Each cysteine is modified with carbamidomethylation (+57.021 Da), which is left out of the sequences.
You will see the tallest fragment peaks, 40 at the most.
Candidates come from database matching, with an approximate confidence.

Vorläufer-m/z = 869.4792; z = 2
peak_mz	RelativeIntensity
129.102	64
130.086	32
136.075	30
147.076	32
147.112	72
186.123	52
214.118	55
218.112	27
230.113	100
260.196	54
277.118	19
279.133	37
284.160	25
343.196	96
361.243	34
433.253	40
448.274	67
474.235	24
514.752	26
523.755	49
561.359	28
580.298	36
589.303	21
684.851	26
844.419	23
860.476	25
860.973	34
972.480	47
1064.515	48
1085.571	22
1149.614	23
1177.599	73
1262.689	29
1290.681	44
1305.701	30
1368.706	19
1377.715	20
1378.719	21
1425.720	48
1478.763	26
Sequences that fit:
- YIRPTGGMSTIISTLK, 0.90
Elemental formula: C77H132N20O23S
Calculated mass: 1736.9495 Da
Intensity explained: 56%
Neutral mass: 1736.944 Da
Assigned peaks:
| m/z | ion |
|---|---|
| 129.102 | y1-H2O |
| 130.086 | y1-NH3 |
| 136.075 | imm(Y) |
| 147.112 | y1 |
| 260.196 | y2 |
| 361.243 | y3 |
| 433.253 | b3 |
| 448.274 | y4 |
| 523.755 | b10-H2O 2+ |
| 561.359 | y5 |
| 580.298 | b11-H2O 2+ |
| 589.303 | b11 2+ |
| 860.476 | precursor-H2O 2+ |
| 860.973 | precursor-NH3 2+ |
| 1064.515 | b10 |
| 1177.599 | b11 |
| 1262.689 | a12 |
| 1290.681 | b12 |
| 1305.701 | y13 |
| 1377.715 | b13 |
| 1378.719 | b13 isotope |
| 1478.763 | b14 |

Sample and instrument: Organism of origin: Actinia fragacea. Recorded for this sample: extract: SDT buffer protein extract, trypsin digest. Proteins were subjected to digestion with trypsin. Instrument: Q Exactive HF, HCD.